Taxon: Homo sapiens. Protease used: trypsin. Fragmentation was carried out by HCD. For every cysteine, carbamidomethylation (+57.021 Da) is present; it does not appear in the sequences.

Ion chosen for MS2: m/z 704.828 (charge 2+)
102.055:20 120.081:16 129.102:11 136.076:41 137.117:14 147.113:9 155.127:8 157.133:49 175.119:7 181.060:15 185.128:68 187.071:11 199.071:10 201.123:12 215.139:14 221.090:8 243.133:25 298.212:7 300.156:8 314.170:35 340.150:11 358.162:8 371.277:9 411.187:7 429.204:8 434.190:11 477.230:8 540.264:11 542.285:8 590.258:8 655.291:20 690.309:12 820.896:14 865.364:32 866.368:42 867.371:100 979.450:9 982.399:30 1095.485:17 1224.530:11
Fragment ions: immonium E 102.055, y1-H2O+ 129.102, immonium Y 136.076, y1+ 147.113, a2+ 157.133, b2+ 185.128, internal LE-CO 215.139, internal LE 243.133, b3+ 314.170, internal ELD-H2O 340.150, internal ELD 358.162, y7++ 434.190, y4+ 540.264, b5+ 542.285, y5+ 655.291, y7+ 867.371, y8+ 982.399, y9+ 1095.485, y10+ 1224.530
Possible sequences:
1) ALELDPDN[Deamidated]ETYK (0.99)
Mods: deamidation on N8
Calculated mass: 1407.6406 Da
Explained intensity: 65%
Protein match: Small glutamine-rich tetratricopeptide repeat-containing protein alpha (SGTA, O43765)
Observed mass: 1407.641 Da